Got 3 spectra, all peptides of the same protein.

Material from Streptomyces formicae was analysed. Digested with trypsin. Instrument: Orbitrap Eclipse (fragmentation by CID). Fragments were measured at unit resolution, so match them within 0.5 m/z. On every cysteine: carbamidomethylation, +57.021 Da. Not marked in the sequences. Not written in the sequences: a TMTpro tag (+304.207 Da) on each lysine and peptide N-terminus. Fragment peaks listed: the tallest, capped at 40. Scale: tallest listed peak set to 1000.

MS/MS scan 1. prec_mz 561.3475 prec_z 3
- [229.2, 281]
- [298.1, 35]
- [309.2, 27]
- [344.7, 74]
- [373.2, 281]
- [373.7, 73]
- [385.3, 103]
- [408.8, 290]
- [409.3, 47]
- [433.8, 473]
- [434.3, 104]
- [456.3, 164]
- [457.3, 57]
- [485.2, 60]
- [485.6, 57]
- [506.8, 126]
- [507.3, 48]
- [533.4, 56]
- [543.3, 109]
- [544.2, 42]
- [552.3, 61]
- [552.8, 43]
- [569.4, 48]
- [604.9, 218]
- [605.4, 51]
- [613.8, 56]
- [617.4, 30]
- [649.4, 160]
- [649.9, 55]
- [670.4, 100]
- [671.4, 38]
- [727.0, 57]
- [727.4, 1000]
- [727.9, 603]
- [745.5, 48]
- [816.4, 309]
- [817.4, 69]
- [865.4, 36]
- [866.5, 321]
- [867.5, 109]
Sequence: AGLAAGAPVTLARPL (confident, 99%)
Interpreted peaks:
229.2: y2+
385.3: y3+
456.3: y4+
569.4: y5+
670.4: y6+
866.5: y8+
433.8: y8++
533.4: y11++
617.4: b4+
745.5: b6+
373.2: b6++
816.4: b7+
408.8: b7++
506.8: b9++
613.8: b11++
649.4: b12++
727.9: b13++
604.9: b11-H2O++
671.4: y6+ 13C
817.4: b7+ 13C
867.5: y8+ 13C

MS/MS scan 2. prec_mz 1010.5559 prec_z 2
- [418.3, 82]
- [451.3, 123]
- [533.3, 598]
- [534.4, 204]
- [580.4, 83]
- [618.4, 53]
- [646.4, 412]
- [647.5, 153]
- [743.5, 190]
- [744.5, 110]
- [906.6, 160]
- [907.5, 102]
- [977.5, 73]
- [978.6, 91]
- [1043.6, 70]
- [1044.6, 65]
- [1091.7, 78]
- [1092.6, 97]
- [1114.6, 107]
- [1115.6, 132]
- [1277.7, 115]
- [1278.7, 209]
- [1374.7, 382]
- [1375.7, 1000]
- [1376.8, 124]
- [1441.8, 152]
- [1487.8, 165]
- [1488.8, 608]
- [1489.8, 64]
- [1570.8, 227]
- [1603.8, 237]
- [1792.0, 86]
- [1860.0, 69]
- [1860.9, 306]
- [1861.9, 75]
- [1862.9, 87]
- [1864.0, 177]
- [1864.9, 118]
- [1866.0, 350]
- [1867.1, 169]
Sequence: LDLPWNAYYEK (confident, 99%)
Interpreted peaks:
451.3: y1+
580.4: y2+
906.6: y4+
977.5: y5+
1091.7: y6+
1374.7: y8+
1487.8: y9+
418.3: b1+
533.3: b2+
646.4: b3+
1043.6: b6+
1114.6: b7+
618.4: a3+
743.5: y3+ or b4+
1277.7: y7+ or b8+
534.4: b2+ 13C
647.5: b3+ 13C
907.5: y4+ 13C

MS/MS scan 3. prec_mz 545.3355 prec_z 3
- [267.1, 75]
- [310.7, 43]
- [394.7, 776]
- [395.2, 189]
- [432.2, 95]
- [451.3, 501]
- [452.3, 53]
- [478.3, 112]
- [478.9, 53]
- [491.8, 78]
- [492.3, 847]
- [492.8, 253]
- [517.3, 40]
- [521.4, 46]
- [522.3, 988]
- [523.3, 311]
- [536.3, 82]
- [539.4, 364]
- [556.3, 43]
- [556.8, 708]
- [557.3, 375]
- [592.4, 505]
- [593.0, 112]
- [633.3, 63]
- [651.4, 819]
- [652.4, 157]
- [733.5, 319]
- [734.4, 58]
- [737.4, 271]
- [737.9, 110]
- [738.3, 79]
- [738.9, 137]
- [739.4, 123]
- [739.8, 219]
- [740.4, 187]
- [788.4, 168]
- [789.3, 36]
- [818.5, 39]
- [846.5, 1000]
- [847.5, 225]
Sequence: FAPLLHEAK (confident, 99%)
Interpreted peaks:
451.3: y1+
522.3: y2+
651.4: y3+
788.4: y4+
394.7: y4++
556.3: y7++
452.3: b1+
310.7: b3++
733.5: b4+
846.5: b5+
492.3: b6++
557.3: b7++
633.3: y3-H2O+
539.4: precursor-H2O+++
652.4: y3+ 13C
734.4: b4+ 13C
789.3: y4+ 13C
847.5: b5+ 13C

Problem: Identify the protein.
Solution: Myo-inositol 2-dehydrogenase (KY5_0161c, A0A291Q0G0).

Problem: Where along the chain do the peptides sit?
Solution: LDLPWNAYYEK (275-285), FAPLLHEAK (533-541), AGLAAGAPVTLARPL (714-728).

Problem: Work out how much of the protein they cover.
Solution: 5% (35 of 728 residues).